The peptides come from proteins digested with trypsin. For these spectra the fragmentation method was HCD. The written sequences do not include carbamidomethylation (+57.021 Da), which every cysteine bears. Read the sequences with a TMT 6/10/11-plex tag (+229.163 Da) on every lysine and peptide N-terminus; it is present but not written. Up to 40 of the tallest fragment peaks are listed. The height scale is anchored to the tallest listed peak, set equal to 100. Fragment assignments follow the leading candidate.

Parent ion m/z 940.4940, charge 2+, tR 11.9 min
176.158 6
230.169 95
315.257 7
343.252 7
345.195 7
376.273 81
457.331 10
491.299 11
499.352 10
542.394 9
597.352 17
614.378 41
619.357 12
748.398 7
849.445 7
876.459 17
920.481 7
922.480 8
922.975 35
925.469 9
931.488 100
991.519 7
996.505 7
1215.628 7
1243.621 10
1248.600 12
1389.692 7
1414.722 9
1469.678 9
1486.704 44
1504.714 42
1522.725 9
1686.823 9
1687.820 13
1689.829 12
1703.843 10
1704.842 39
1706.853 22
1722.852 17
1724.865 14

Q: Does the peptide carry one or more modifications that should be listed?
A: Yes. Modification entry: oxidation on M5.

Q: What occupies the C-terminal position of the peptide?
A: Lysine, K.

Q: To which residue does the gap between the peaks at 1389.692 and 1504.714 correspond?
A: Taking the difference yields 115.022, in agreement with aspartate (D), residue mass 115.027.

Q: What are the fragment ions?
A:
  230.169 tag ion
  315.257 a1
  343.252 b1
  376.273 y1
  491.299 y2
  499.352 b2
  597.352 b3-NH3
  614.378 b3
  619.357 y3
  748.398 y4
  849.445 y5
  920.481 y6
  931.488 p-H2O++
  991.519 y7
  1243.621 b9-H2O
  1248.600 y9-H2O
  1389.692 b10
  1486.704 b11-H2O
  1504.714 b11

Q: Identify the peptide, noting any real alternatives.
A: IRDQM(ox)AATEQDK (0.99)

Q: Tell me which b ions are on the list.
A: b1, b2, b3, b10 and b11.